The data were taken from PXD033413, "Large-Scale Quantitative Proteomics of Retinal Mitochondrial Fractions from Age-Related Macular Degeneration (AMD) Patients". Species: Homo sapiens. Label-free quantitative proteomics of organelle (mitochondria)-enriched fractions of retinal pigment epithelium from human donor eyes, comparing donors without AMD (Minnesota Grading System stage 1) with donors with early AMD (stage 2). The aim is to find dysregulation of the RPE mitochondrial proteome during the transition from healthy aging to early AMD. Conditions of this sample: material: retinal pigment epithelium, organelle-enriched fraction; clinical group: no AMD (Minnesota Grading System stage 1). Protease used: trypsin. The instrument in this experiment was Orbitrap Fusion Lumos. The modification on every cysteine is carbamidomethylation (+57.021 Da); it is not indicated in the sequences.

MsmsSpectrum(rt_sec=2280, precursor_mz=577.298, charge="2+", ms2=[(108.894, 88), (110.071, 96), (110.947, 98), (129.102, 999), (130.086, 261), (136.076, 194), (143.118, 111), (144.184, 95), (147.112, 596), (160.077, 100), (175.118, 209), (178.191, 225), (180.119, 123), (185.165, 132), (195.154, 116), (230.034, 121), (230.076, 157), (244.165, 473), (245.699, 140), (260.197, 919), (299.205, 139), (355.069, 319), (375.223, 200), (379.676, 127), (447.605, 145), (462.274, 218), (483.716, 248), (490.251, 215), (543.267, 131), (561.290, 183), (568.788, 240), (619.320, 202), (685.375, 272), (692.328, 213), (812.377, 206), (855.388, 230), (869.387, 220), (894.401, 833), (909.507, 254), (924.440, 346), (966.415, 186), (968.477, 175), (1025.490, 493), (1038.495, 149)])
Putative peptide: KGLYMAN(+0.98)DLK
Posterior probability: 0.99
Lower-ranked matches: n/a
Mods: deamidation on N7 | Explained intensity: 56% | Organism: Homo sapiens | Measured neutral mass: 1152.581 Da | Residues the ladder does not order: none
Peak labels:
ion	m/z
y1-H2O+	129.102
y2+	260.197
b8+	894.401
y1+	147.112
y9+	1025.490
y1-NH3+	130.086
p-NH3++	568.788
y7+	855.388
b4+	462.274
y4+	490.251
y6+	692.328
y3+	375.223
immonium Y	136.076
y5+	561.290
y8+	968.477
b3+	299.205
y5-H2O+	543.267